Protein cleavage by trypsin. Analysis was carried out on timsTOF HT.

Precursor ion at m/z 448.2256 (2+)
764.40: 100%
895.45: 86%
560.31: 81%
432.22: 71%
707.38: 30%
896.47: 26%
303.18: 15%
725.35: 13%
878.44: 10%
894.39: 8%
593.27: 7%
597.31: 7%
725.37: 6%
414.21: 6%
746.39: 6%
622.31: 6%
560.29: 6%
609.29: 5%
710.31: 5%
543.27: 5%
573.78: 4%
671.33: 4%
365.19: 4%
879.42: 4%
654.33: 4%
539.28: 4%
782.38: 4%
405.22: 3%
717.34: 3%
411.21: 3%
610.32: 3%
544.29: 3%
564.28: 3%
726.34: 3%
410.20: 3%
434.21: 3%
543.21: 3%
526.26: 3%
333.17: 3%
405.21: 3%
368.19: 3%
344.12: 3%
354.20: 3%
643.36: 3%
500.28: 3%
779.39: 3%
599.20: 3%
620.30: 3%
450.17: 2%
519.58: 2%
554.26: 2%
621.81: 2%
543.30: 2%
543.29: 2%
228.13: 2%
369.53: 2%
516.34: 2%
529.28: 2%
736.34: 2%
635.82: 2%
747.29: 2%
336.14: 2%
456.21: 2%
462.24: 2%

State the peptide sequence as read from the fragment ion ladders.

Neutral mass 894.437 Da (precursor m/z 448.2256, 2+).

y series (read from the C-terminus; start 19.018, water plus a proton):
y(n) 303.18: +284.16 = tentatively Q + R, order unknown
y(n) 432.22: +129.04 = E
y(n) 560.31: +128.09 = K
y(n) 707.38: +147.07 = F
y(n) 764.40: +57.02 = G
Going from the last y ion to the whole peptide (MH+): 131.04 = M

Stepping through the b ions from the N-terminus, beginning from a proton (1.007):
b(n) 336.14: +335.13 = residues not identified by this step
b(n) 593.27: +257.13 = tentatively A + W, or E + K, or R + T, order unknown
Beyond the last b ion, up to the whole peptide (MH+, less water): 284.16 = tentatively Q + R, order unknown

What the steps support is MGFKE[284.16 Da]; they leave the rest open.

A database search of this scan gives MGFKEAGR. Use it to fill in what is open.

AGR weighs 284.160, for the gap of 284.16.
The peptide's calculated mass is 894.438 Da.

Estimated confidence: near certain, 99%
Interpreted peaks:
| m/z | ion |
|---|---|
| 764.40 | y7 |
| 895.45 | prec |
| 560.31 | y5 |
| 432.22 | y4 |
| 707.38 | y6 |
| 303.18 | y3 |
| 593.27 | b5 |
| 414.21 | y4-H2O |
| 746.39 | y7-H2O |
| 354.20 | y6++ |
| 543.29 | y5-NH3 |
| 336.14 | b3 |
| 462.24 | int GFKE |